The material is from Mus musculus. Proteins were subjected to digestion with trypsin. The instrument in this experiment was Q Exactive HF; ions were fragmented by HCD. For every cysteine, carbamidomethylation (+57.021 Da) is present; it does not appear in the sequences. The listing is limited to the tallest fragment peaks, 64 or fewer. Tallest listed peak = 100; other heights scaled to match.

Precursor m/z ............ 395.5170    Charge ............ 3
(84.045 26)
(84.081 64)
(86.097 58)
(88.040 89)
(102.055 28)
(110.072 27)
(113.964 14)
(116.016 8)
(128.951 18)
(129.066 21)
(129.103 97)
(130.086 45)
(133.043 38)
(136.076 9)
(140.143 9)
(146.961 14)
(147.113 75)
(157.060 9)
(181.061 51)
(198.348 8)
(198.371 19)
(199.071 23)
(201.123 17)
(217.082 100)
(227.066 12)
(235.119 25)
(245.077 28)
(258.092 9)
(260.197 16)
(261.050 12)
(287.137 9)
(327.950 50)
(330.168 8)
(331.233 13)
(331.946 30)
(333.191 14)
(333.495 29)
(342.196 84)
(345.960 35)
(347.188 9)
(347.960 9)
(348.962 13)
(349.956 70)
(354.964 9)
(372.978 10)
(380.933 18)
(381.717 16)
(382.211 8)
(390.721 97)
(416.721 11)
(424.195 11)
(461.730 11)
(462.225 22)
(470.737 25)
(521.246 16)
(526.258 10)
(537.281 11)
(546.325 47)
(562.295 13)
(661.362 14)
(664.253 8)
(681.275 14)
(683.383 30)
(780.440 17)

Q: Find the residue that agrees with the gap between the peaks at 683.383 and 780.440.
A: Peak-to-peak difference 97.057; matches proline (P), residue mass 97.053.

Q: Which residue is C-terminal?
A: The residue is lysine (K).

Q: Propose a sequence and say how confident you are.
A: DECPHSQALK
Reliability: almost certain, 99%
Alternative assignments: n/a

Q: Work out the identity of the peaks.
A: 147.113 (y1) | 260.197 (y2) | 331.233 (y3) | 546.325 (y5) | 683.383 (y6) | 342.196 (y6^2) | 780.440 (y7) | 390.721 (y7^2) | 470.737 (y8^2) | 245.077 (b2) | 129.103 (y1-H2O) | 130.086 (y1-NH3) | 333.191 (y6-H2O^2) | 381.717 (y7-H2O^2) | 382.211 (y7-NH3^2) | 461.730 (y8-H2O^2) | 462.225 (y8-NH3^2) | 526.258 (y9-H2O^2) | 227.066 (b2-H2O) | 88.040 (a1) | 217.082 (a2) | 235.119 (int(PH)) | 258.092 (int(CP)) | 287.137 (int(SQA)) | 424.195 (int(HSQA)) | 521.246 (int(PHSQA)) | 84.045 (imm E-H2O) | 84.081 (imm K-NH3) | 86.097 (imm L/I) | 102.055 (imm E) | 110.072 (imm H) | 133.043 (imm C(cam))

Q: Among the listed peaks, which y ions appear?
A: y1, y2, y3, y5, y6, y7 and y8.

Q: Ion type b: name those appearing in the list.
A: b2.

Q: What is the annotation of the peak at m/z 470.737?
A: At m/z 470.737: y8^2, corresponding to the last 8 residues (CPHSQALK), charge 2+.